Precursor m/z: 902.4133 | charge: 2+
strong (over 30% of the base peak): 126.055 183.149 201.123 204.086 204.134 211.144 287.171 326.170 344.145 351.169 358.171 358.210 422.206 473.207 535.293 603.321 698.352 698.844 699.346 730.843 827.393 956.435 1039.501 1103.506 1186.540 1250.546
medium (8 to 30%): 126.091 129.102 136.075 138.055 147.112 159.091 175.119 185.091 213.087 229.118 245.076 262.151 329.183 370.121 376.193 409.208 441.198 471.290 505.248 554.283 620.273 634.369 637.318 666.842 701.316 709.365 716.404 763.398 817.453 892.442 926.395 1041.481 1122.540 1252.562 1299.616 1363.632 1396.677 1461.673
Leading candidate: VEDPLM[Oxidation]FEEYIAM[Oxidation]GK [confident]
PTMs: oxidation on M6 and oxidation on M13
Error: +0.8 ppm
Matched intensity: 65%
Cleavages seen: 13 of 14
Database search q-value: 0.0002
Organism: Drosophila melanogaster
Peak assignments: y1-H2O = 129.102, immonium Y = 136.075, y1 = 147.112, a2 = 201.123, y2 = 204.134, b2 = 229.118, y3-CH4SO = 287.171, int(DPL) = 326.170, b3 = 344.145, y3 = 351.169, y4-CH4SO = 358.210, y4 = 422.206, b4 = 441.198, y5-CH4SO = 471.290, int(DPLM[Oxidation]) = 473.207, int(PLM[Oxidation]F) = 505.248, y5 = 535.293, b5 = 554.283, b6-CH4SO = 637.318, y6 = 698.352, y12-CH4SO++ = 698.844, y12-CH4SO++ iso1 = 699.346, b6 = 701.316, y12++ = 730.843, y7-CH4SO = 763.398, y7 = 827.393, y8-CH4SO = 892.442, y8 = 956.435, y9-CH4SO = 1039.501, y9 = 1103.506, y10-CH4SO = 1186.540, y10 = 1250.546, y11 = 1363.632, y12-CH4SO = 1396.677

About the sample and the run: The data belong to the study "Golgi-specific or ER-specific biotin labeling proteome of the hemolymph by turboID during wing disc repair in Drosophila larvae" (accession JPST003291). Species sampled: Drosophila melanogaster. Recorded for this sample: material: larval hemolymph; genotype: fat body Mgat2-V5-TurboID (Golgi-targeted); treatment: wing disc ablation. Digestion enzyme: trypsin. Which instrument and fragmentation? Q Exactive and HCD.